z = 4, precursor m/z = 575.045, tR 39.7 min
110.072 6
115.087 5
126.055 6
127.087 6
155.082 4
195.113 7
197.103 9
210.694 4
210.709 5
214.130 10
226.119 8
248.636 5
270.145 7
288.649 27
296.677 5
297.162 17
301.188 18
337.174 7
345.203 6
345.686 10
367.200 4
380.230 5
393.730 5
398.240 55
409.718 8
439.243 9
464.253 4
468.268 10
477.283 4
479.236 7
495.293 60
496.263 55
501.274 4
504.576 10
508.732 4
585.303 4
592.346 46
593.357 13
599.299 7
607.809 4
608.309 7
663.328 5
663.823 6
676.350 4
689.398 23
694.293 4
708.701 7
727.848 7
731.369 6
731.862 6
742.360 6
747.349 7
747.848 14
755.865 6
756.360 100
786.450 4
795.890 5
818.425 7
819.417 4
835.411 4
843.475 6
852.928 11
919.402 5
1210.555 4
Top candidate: GRPQGPPQQGGHQQ(deam)GPPPPPPGK
Posterior probability: 55%
Other contenders: GRPQGPPQQGGHQ(deam)QGPPPPPPGK - 45%
The fragments leave the site open.
Source protein: Salivary acidic proline-rich phosphoprotein 1/2 (PRH1, P02810)
Species: Homo sapiens
Precursor neutral mass: 2296.151 Da
Peaks accounted for under the best match:
110.072 6 immonium H
115.087 5 unknown
126.055 6 unknown
127.087 6 int GP-CO
155.082 4 int GP
195.113 7 int PP
197.103 9 b2-NH3
210.694 4 unknown
210.709 5 unknown
214.130 10 b2
226.119 8 int PQ
248.636 5 b5++
270.145 7 unknown
288.649 27 b6-NH3++
296.677 5 y6++
297.162 17 b6++
301.188 18 y3
337.174 7 b7-NH3++
345.203 6 y7++
345.686 10 b7++
367.200 4 unknown
380.230 5 y4-H2O
393.730 5 y8++
398.240 55 y4
409.718 8 b8++
439.243 9 b4
464.253 4 unknown
468.268 10 a5
477.283 4 unknown
479.236 7 b5-NH3
495.293 60 y5
496.263 55 b5
501.274 4 unknown
504.576 10 b15+++
508.732 4 unknown
585.303 4 unknown
592.346 46 y6
593.357 13 unknown
599.299 7 b12++
607.809 4 unknown
608.309 7 unknown
663.328 5 b13++
663.823 6 unknown
676.350 4 unknown
689.398 23 y7
694.293 4 unknown
708.701 7 unknown
727.848 7 b14++
731.369 6 unknown
731.862 6 y15-NH3++
742.360 6 unknown
747.349 7 b15-H2O++
747.848 14 b15-NH3++
755.865 6 unknown
756.360 100 b15++
786.450 4 y8
795.890 5 unknown
818.425 7 b8
819.417 4 unknown
835.411 4 unknown
843.475 6 y9
852.928 11 y17++
919.402 5 unknown
1210.555 4 unknown

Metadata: Sampled organism(s): Homo sapiens. Experimental condition: material: stimulated saliva; extract: LysC and trypsin digest; method: nano-LC C18 reversed phase, Q Exactive HF, top12 DDA HCD. The sample was digested using trypsin. Fragmentation by HCD.